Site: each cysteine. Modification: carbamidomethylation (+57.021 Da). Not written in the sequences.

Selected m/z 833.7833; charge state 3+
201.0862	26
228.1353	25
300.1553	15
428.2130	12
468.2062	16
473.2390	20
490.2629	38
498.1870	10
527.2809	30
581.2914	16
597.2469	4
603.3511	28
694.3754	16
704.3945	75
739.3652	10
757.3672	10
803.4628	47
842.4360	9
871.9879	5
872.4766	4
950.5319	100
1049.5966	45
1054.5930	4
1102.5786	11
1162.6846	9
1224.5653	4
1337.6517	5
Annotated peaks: 490.2629: y4, 603.3511: y5, 704.3945: y6, 803.4628: y7, 950.5319: y8, 1049.5966: y9, 1162.6846: y10, 871.9879: y16²⁺, 201.0862: b2, 300.1553: b3, 428.2130: b4, 527.2809: b5, 757.3672: b7, 1224.5653: b12, 1337.6517: b13, 473.2390: y4-NH3, 739.3652: b7-H2O, 228.1353: int. VQ, 468.2062: int. PTGPD, 581.2914: int. PTGPDL
Best match: AEVQVTEPTGPDLLVFVTLNQTK
Conf.: near certain
Formula: C112H183N27O37
Calculated monoisotopic mass: 2498.3268 Da
Precursor mass error: +0.5 ppm
Bond coverage: 13 of 22
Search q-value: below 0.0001
Protein match: Mannose/glucose ABC transporter-ATP binding subunit (gtsD, Q88P35)
Organism: Pseudomonas putida
Neutral mass: 2498.328 Da
Stretches of unproven order: A1-E2, T6-E7, P8-D12, N20-K23

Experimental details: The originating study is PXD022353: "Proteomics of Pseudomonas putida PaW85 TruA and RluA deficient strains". The origin of the sample is Pseudomonas putida KT2440. Recorded for this sample: strain: PaW85 (KT2440 isogenic); material: whole cells; genotype: truA deletion; medium: M9 glucose + casamino acids; time: mid-log phase. The peptides result from digestion with trypsin. Spectra were acquired on LTQ Orbitrap XL.